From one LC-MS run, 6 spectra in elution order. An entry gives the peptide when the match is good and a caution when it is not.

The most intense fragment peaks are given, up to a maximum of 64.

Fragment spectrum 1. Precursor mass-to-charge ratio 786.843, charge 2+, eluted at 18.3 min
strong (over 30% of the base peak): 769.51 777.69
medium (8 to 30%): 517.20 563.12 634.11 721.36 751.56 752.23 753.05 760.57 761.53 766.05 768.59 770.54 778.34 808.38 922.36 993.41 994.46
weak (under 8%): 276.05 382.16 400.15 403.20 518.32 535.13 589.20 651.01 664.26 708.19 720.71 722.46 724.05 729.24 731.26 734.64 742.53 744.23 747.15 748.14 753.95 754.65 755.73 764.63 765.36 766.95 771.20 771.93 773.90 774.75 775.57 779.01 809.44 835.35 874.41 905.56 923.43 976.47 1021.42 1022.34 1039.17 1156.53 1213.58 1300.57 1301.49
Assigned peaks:
m/z 403.20: y3 +NNR
m/z 517.20: y4 +N
m/z 664.26: y5 +F
m/z 721.36: y6 +G
m/z 808.38: y7 +S
m/z 922.36: y8 +N
m/z 993.41: y9 +A
m/z 1156.53: y10 +Y
m/z 1213.58: y11 +G
m/z 1300.57: y12 +S
m/z 765.36: b7
m/z 976.47: y9-NH3
m/z 400.15: b4-NH3
m/z 563.12: b5-NH3
m/z 634.11: b6-NH3
m/z 835.35: b8-NH3
m/z 777.69: p-H2O²⁺
m/z 518.32: y4 iso1
m/z 722.46: y6 iso1
m/z 809.44: y7 iso1
m/z 923.43: y8 iso1
m/z 994.46: y9 iso1
m/z 1301.49: y12 iso1
Candidates, best first:
1. [Carbamidomethyl]-QSSGYANSGFNNNR | 65%

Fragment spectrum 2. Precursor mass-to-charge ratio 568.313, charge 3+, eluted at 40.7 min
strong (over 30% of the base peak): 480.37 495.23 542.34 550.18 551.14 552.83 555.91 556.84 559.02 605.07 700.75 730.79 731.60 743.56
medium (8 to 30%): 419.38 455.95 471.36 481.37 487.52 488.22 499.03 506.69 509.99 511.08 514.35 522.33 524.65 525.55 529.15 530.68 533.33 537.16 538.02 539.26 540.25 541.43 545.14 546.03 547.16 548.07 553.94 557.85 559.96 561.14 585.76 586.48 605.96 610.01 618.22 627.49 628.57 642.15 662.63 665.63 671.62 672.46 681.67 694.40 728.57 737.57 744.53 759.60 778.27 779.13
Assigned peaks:
m/z 743.56: y7
m/z 499.03: y9²⁺ +RP
m/z 605.07: y11²⁺ +PD
m/z 662.63: y12²⁺ +D
m/z 730.79: y13²⁺ +H
m/z 495.23: b4
m/z 728.57: b13²⁺
m/z 779.13: b14²⁺ +T
m/z 556.84: y10²⁺ or b10-H2O²⁺
Candidates, best first:
1. [Carbamidomethyl]-GQHDPDRPIGVLLTK | 40%
2. GQH[Carbamidomethyl]DPDRPIGVLLTK | 15%

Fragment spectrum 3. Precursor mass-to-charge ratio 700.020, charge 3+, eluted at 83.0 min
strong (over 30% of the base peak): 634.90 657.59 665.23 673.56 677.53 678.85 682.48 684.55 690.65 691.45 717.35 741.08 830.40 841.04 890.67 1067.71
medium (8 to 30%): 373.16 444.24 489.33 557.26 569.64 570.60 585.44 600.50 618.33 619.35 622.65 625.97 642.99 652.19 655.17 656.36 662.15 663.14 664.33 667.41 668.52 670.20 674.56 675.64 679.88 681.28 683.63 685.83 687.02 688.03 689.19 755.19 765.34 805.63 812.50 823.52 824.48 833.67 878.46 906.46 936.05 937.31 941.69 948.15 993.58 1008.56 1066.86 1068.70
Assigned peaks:
m/z 489.33: y5
m/z 618.33: y6 +E
m/z 717.35: y7 +V
m/z 830.40: y8 +L
m/z 667.41: y12²⁺
m/z 657.59: y17³⁺
m/z 765.34: b6
m/z 878.46: b7 +I
m/z 993.58: b8 +D
m/z 634.90: b10²⁺ +FQ
m/z 741.08: b12²⁺ +LV
m/z 805.63: b13²⁺ +E
m/z 841.04: b14²⁺ +A
m/z 890.67: b15²⁺ +V
m/z 948.15: b16²⁺ +D
m/z 682.48: b11-H2O²⁺
m/z 619.35: y6 iso1
Candidates, best first:
1. [Carbamidomethyl]-ALHEQEIDFQLVEAVDGK | 25%
2. ALH[Carbamidomethyl]EQEIDFQLVEAVDGK | 20%
3. ALHEQE[Carbamidomethyl]IDFQLVEAVDGK | 15%
4. ALHE[Carbamidomethyl]QEIDFQLVEAVDGK | 5%

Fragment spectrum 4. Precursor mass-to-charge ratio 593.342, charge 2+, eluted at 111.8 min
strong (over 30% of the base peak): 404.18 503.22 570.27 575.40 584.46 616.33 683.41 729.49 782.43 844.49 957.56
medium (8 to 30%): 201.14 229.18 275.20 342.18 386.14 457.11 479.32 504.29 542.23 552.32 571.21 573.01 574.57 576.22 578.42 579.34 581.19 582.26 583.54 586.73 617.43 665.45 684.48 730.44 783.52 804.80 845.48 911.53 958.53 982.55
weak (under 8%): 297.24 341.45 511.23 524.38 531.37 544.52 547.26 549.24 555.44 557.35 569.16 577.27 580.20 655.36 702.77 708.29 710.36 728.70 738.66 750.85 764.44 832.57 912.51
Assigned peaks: none made
Candidates, best first: unidentified

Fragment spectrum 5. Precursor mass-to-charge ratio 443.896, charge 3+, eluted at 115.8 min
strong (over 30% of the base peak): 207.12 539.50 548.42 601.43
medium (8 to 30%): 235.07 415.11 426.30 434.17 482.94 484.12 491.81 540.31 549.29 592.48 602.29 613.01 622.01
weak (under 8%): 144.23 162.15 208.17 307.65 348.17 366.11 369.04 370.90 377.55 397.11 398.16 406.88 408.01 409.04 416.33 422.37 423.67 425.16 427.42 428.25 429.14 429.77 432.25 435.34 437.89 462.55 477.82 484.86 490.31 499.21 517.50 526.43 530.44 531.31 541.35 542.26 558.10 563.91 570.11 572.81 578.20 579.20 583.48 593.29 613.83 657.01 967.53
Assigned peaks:
m/z 491.81: y9²⁺
m/z 548.42: y10²⁺ +L
m/z 622.01: y11²⁺ +F
m/z 235.07: b2 +SF
m/z 348.17: b3 +L
m/z 477.82: b8²⁺
m/z 563.91: b10²⁺ +AT
m/z 592.48: b11²⁺ +G
m/z 426.30: y8-H2O²⁺
m/z 482.94: y9-H2O²⁺
m/z 539.50: y10-H2O²⁺
m/z 613.01: y11-H2O²⁺
m/z 207.12: a2
Candidates, best first:
1. SFLLDLLNATGK with a calcium ion in place of two protons (+37.947 Da); the site is not settled | 90%

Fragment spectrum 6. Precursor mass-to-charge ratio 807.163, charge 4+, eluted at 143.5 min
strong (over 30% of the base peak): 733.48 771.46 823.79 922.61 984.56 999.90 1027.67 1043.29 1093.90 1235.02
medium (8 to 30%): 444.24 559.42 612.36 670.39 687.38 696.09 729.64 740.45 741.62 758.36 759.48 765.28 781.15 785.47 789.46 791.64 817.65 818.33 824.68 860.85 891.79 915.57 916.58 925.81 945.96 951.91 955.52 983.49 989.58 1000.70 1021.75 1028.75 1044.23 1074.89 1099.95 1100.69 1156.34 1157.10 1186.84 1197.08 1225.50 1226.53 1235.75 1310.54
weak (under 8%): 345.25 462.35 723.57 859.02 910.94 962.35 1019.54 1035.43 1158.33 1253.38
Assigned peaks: none made
Candidates, best first: no confident match

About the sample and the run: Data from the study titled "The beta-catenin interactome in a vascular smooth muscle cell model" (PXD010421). In terms of species, the sample is from Rattus norvegicus. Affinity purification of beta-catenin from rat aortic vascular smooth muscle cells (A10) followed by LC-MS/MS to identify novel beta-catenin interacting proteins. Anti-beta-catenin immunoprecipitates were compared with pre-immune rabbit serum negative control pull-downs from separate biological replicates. Sample details: strain: A10 (ATCC CRL-1476); material: aortic vascular smooth muscle cells; medium: high glucose DMEM with 10% fetal bovine serum; treatment: anti-beta-catenin antibody pull-down; extract: immunoprecipitate eluate. Protein digestion was performed with trypsin. Instrument used: LTQ Orbitrap Elite. Fragmentation used: CID. Expect fragment mass errors of up to 0.5 m/z.